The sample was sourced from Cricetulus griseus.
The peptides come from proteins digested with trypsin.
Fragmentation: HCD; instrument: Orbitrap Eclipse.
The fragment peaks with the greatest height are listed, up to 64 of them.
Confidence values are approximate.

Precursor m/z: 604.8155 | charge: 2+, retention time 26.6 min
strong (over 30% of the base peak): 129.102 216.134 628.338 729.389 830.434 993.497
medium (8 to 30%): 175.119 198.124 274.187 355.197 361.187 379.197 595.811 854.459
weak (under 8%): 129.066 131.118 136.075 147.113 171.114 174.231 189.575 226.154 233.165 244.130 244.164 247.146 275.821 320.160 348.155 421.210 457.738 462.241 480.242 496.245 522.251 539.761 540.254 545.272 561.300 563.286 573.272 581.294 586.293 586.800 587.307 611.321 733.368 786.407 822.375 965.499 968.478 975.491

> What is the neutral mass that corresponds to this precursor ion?
Applying (m/z − 1.00728) × 2 yields 1207.616 Da.

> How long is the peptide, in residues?
Its length is 11 residues.

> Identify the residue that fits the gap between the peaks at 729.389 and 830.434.
A residue mass of 101.048, that of threonine (T), matches the observed gap of 101.045.

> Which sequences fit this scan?
SKYTTPAGEVR (99%)

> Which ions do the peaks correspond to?
y9 at 993.497 | y6 at 628.338 | y8 at 830.434 | b2 at 216.134 | y7 at 729.389 | b3 at 379.197 | y2 at 274.187 | b3-H2O at 361.187 | precursor-H2O²⁺ at 595.811 | y1 at 175.119 | b2-H2O at 198.124 | b5-H2O at 563.286 | b5 at 581.294 | y10²⁺ at 561.300 | b4 at 480.242 | y9-H2O at 975.491 | Y immonium at 136.075 | internal-AG at 129.066

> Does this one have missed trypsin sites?
1 missed, following K2.

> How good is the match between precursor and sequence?
Theoretical m/z = 604.8171, thus error = -2.7 ppm.

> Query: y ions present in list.
y1, y2, y6, y7, y8, y9 and y10.

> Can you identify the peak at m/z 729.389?
What appears at m/z 729.389 is y7, namely the last 7 residues (TPAGEVR), charge 1+.